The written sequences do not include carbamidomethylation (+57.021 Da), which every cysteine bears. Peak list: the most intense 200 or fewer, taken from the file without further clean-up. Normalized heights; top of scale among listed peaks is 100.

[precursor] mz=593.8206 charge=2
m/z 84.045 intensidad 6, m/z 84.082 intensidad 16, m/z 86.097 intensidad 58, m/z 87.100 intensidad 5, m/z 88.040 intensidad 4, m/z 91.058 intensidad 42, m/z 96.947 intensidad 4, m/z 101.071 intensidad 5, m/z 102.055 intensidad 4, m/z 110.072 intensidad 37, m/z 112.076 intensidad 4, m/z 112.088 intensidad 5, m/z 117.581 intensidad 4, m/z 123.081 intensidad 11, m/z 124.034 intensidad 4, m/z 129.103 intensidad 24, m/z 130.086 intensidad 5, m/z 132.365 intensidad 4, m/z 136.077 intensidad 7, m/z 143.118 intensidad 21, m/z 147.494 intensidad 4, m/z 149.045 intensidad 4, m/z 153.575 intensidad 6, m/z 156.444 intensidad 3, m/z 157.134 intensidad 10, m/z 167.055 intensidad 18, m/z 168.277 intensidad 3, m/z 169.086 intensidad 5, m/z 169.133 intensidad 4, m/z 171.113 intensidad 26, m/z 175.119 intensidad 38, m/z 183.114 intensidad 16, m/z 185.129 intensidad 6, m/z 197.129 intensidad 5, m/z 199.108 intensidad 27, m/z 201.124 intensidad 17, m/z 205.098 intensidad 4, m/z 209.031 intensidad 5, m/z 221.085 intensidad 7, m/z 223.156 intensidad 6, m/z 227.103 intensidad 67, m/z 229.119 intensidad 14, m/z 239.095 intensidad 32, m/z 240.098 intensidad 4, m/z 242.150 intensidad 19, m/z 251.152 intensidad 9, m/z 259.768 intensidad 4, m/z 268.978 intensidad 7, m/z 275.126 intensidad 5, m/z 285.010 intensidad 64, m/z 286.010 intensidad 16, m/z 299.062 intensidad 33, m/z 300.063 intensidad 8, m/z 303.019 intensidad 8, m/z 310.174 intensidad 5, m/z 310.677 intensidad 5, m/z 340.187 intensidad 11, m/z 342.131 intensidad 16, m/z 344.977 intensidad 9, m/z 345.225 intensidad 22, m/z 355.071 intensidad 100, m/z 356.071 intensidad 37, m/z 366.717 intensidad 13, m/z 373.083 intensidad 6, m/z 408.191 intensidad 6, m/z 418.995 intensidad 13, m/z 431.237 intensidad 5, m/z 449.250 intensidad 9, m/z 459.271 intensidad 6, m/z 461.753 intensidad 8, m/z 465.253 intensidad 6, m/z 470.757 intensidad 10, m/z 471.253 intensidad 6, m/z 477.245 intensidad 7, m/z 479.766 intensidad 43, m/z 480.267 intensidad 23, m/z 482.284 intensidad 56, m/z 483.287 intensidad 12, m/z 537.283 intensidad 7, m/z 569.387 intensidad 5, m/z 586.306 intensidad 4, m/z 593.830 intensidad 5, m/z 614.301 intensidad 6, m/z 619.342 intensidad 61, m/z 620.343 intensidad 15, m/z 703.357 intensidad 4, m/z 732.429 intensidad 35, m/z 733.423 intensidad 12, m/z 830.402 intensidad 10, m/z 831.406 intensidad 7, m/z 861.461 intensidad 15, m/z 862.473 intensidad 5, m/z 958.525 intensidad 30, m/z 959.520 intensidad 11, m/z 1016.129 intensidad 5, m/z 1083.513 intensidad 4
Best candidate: LDPEIHHGLR - 99%
Mods: none; Monoisotopic mass: 1185.6255 Da; Precursor mass error: +1.0 ppm; Bond coverage: 8 of 9; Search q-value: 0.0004; Organism: Nitrospira moscoviensis
Matched peaks: 84.045: imm(E-H2O) | 86.097: imm(L/I) | 87.100: imm(L/I) iso1 | 88.040: imm(D) | 102.055: imm(E) | 110.072: imm(H) | 112.088: imm(R-NH3) | 175.119: y1 | 201.124: a2 | 229.119: b2 | 310.174: y5(2+) | 340.187: internal-PEI | 342.131: internal-DPE | 345.225: y3 | 366.717: y6(2+) | 431.237: y7(2+) | 465.253: y4-NH3 | 470.757: y8-H2O(2+) | 477.245: internal-PEIH | 479.766: y8(2+) | 480.267: y8(2+) iso1 | 482.284: y4 | 483.287: y4 iso1 | 537.283: y9(2+) | 614.301: internal-PEIHH | 619.342: y5 | 620.343: y5 iso1 | 732.429: y6 | 861.461: y7 | 958.525: y8

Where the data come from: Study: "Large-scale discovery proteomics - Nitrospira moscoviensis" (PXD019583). In terms of species, the sample is from Nitrospira moscoviensis. Sample details: strain: M-1; genome: NZ_CP011801.1; material: cells; medium: NOB mineral salts medium with nitrite; setting: membrane bioreactor, steady state; extract: membrane protein fraction (DDM solubilised). Digestion enzyme: trypsin. MS used: Q Exactive.